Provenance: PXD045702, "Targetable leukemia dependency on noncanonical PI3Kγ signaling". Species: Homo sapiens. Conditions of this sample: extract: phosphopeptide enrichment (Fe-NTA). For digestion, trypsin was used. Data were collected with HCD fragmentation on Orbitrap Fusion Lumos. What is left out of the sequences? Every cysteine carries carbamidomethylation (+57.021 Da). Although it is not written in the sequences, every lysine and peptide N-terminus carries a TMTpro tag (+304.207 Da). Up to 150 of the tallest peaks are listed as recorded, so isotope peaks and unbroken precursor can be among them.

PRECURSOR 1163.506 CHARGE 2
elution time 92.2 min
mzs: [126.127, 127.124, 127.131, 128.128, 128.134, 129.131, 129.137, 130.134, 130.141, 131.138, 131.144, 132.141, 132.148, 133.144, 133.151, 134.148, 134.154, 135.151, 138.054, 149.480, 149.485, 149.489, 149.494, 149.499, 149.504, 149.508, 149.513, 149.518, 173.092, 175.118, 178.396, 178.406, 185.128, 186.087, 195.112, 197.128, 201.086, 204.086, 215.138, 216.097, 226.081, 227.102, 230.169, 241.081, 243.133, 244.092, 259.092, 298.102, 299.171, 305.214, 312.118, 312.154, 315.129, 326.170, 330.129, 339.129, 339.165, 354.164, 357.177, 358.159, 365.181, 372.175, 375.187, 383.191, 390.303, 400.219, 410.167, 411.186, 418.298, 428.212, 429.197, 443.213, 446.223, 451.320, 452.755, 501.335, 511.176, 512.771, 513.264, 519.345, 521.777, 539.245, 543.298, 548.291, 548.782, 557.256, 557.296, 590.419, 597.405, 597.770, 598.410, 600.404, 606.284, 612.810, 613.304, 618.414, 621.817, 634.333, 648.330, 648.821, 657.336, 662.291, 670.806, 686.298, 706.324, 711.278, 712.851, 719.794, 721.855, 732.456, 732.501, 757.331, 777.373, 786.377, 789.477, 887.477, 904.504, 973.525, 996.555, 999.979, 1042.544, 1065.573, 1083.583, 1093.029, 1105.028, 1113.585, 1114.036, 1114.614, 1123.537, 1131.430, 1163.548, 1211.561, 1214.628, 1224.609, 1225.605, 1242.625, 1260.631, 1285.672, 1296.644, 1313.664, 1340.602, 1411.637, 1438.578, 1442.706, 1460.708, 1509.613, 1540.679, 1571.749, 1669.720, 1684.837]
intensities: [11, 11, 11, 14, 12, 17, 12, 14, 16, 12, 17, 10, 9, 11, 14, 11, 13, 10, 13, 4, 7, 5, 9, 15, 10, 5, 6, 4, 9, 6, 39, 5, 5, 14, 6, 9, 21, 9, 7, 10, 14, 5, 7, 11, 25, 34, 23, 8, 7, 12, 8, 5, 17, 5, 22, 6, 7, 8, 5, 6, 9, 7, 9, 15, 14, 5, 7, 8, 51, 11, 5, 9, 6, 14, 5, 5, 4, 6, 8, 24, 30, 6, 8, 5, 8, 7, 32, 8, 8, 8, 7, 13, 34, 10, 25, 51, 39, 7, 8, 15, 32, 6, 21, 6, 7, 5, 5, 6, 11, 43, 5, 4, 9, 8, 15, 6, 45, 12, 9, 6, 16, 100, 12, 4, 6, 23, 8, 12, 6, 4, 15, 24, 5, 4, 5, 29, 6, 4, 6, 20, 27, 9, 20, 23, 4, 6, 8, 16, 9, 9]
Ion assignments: reporter 126.127, reporter 127.124, reporter 127.131, reporter 128.128, reporter 128.134, reporter 129.131, reporter 129.137, reporter 130.134, reporter 130.141, reporter 131.138, reporter 131.144, reporter 132.141, reporter 132.148, reporter 133.144, reporter 133.151, reporter 134.148, reporter 134.154, reporter 135.151, y2-H2O 243.133, LAN internal 299.171, cleaved tag 305.214, EAE-H2O internal 312.118, ANE internal 315.129, EAE internal 330.129, EEL-H2O internal 354.164, y3-H2O 357.177, y3-NH3 358.159, EEL internal 372.175, y3 375.187, a1 390.303, b1 418.298, y4-H2O 428.212, y4-NH3 429.197, AEEL internal 443.213, y4 446.223, b2-H2O 501.335, b2 519.345, a3 590.419, b3-H2O 600.404, b3 618.414, b4 732.456, b5 789.477, b6-NH3 887.477, b6 904.504, b7-H3PO4 973.525, b9-H3PO4 1211.561, b10-H3PO4 1340.602, b11-H3PO4 1411.637, b10 1438.578, b11 1509.613, b12-H3PO4 1540.679, b13-H3PO4 1669.720
Proposed peptides:
- ITVNGDS(+79.97)S(+79.97)AEAEELANEI	0.99
Chemical formula: C84[13C]7H151N21[15N]2O43P2; Calculated monoisotopic mass: 2324.9987 Da; Protein match: N-alpha-acetyltransferase 15, NatA auxiliary subunit (NAA15, Q9BXJ9); Residues: 849-866; Taxon: Homo sapiens; Stretches of unproven order: S7-E10, E12-L14, N16-I18